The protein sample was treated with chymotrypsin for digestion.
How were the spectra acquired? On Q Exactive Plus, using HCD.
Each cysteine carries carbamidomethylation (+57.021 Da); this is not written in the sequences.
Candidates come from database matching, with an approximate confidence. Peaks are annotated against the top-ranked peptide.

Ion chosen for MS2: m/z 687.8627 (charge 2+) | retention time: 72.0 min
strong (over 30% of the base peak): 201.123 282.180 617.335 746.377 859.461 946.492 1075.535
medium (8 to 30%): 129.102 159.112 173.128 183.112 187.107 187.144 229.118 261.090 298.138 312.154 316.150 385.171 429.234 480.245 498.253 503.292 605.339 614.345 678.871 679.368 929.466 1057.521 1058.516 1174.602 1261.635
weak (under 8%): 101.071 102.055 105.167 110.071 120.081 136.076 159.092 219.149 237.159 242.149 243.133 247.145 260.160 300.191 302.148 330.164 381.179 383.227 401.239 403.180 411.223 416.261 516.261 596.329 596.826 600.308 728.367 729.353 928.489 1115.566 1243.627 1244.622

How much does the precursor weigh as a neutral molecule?
That works out to 1373.711 Da: (m/z − 1.00728) × 2.

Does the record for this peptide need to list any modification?
No, there is none to report.

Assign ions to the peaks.
- y2+ +QL, 260.160
- y3+ +R, 416.261
- y4+ +S, 503.292
- y5+ +N, 617.335
- y6+ +E, 746.377
- y7+ +I, 859.461
- y8+ +S, 946.492
- y9+ +E, 1075.535
- y10+ +V, 1174.602
- y11+ +S, 1261.635
- b2+ +IS, 201.123
- b3+ +V, 300.191
- b4+ +E, 429.234
- b5+ +S, 516.261
- b10+, 1115.566
- b11+ +Q, 1243.627
- y2-H2O+, 242.149
- y2-NH3+, 243.133
- y5-NH3+, 600.308
- y6-H2O+, 728.367
- y6-NH3+, 729.353
- y8-H2O+, 928.489
- y8-NH3+, 929.466
- y9-H2O+, 1057.521
- y9-NH3+, 1058.516
- b2-H2O+, 183.112
- b3-H2O+, 282.180
- b4-H2O+, 411.223
- b5-H2O+, 498.253
- a2+, 173.128
- a4+, 401.239
- int. SV-CO, 159.112
- int. SV, 187.107
- int. VE, 229.118
- int. SVE-H2O, 298.138
- int. ESI-H2O, 312.154
- int. SVE, 316.150
- int. ESI, 330.164
- int. SVES, 403.180
- imm. Q, 101.071
- imm. E, 102.055
- b11+ 13C, 1244.622

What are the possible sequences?
ISVESIENSRQL 99%

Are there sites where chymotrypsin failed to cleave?
It has none.

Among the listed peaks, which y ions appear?
y2, y3, y4, y5, y6, y7, y8, y9, y10 and y11.

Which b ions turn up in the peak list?
b2, b3, b4, b5, b10 and b11.